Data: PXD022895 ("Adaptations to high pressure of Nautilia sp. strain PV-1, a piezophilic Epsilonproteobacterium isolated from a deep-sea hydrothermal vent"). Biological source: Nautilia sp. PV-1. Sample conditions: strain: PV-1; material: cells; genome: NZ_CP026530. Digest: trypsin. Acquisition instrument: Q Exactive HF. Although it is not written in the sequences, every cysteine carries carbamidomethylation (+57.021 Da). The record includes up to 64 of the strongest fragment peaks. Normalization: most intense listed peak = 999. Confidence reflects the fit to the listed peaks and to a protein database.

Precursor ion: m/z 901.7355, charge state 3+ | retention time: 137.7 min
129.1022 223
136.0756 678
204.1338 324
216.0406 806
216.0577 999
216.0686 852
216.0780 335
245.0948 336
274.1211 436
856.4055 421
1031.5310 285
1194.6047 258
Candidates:
- ICFMDNPNPM[Oxidation]ICYSQAVEEIAGK 0.55
Precursor neutral mass: 2702.185 Da
Peaks accounted for: {"129.1022": "y1-H2O", "136.0756": "Y immonium", "204.1338": "y2", "245.0948": "int(PM[Oxidation])", "274.1211": "b2", "856.4055": "y15²⁺", "1031.5310": "y10", "1194.6047": "y11"}